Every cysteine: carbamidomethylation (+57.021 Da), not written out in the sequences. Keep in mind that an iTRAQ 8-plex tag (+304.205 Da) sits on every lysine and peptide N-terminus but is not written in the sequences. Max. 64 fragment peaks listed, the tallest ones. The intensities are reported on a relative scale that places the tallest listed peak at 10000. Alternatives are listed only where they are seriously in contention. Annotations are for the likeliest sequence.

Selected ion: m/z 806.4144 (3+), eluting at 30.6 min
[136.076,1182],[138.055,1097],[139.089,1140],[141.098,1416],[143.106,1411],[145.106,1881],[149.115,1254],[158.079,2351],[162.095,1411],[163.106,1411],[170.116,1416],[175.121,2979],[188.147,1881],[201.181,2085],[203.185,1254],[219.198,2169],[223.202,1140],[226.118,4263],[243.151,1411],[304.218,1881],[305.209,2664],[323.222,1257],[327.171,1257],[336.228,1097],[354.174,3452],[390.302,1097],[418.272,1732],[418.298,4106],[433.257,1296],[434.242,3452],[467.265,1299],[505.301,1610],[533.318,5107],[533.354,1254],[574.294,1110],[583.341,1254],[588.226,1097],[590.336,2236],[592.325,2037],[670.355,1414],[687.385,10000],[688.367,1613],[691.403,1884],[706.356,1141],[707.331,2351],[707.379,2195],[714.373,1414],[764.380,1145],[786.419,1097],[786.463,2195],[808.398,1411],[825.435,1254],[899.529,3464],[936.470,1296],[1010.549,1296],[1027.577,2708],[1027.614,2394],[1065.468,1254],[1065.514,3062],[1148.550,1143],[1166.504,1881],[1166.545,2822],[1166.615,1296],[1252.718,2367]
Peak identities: 175.12 y(1), 590.34 y(6), 687.39 y(7), 786.46 y(8), 899.53 y(9), 1027.58 y(10), 1252.72 y(12), 505.30 b(2), 592.33 b(3), 706.36 b(4), 243.15 y(5)-H2O^2, 670.36 y(7)-NH3, 1010.55 y(10)-NH3, 688.37 b(4)-H2O, 1148.55 b(8)-NH3, 327.17 int TPQ, 467.27 int PQQL
Leading candidate: EASNTQETPQQLVPSVASAR
Chance of being right: 90%
PTMs: only the fixed ones
Formula: C94[13C]7H169N30[15N]O37
Calculated monoisotopic mass: 2416.2501 Da
Cleavages seen: 10 of 19
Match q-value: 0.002
Protein's organism: Felis catus
Observed mass: 2416.221 Da

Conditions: Material from Felis catus was analysed. Sample details: time: 7 days post-infection. Protease used: trypsin. Acquisition was done on TripleTOF 5600.